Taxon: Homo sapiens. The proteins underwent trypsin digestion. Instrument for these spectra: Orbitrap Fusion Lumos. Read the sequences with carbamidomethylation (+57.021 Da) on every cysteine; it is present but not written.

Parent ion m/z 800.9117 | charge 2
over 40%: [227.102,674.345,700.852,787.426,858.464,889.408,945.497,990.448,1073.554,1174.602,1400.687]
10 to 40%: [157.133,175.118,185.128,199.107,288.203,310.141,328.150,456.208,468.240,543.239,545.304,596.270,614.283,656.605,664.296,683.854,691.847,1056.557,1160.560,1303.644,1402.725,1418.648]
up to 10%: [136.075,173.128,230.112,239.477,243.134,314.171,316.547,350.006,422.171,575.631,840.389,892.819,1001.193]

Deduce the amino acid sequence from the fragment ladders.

The precursor ion at m/z 800.9117 carries charge 2+, so its neutral mass is 1599.809 Da.

Start at 19.018 (water plus a proton) and follow the y series from the C-terminus:
y1 175.118: +156.100 = R
y2 288.203: +113.085 = L/I
y4 545.304: +257.101 = tentatively A + W, or C(+57.02) + P, or E + Q, order unknown
y5 674.345: +129.041 = E
y6 787.426: +113.081 = L/I
y7 858.464: +71.038 = A
y8 945.497: +87.033 = S
y9 1073.554: +128.057 = Q
y10 1174.602: +101.048 = T
y11 1303.644: +129.042 = E
y12 1400.687: +97.043 = P
Spacing between the final y ion and MH+: 200.13 = tentatively L/I + S, or T + V, order unknown

Sequence with mass gaps: {200.13}PETQSALE{257.101}LR. Any L could be I.

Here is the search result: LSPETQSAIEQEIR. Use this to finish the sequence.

200.13: LS, 200.116 by calculation
257.101: QE, 257.101 by calculation
The peptide's calculated mass is 1599.810 Da.

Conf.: confident, 99%
Matched peaks: 173.13 [a2] | 175.12 [y1] | 199.11 [PE-CO internal] | 227.10 [PE internal] | 230.11 [TQ internal] | 243.13 [IE internal] | 288.20 [y2] | 310.14 [PET-H2O internal] | 328.15 [PET internal] | 456.21 [PETQ internal] | 543.24 [PETQS internal] | 545.30 [y4] | 674.35 [y5] | 691.85 [y12-H2O++] | 700.85 [y12++] | 787.43 [y6] | 858.46 [y7] | 945.50 [y8] | 1073.55 [y9] | 1174.60 [y10] | 1303.64 [y11] | 1400.69 [y12]
Apparently also in the isolation window: ALEEGLTPQEICDK (2+), giving 185.13 [b2] | 314.17 [b3] | 422.17 [y3] | 664.30 [y5] | 889.41 [y7] | 990.45 [y8] | 1160.56 [y10] | 1418.65 [y12]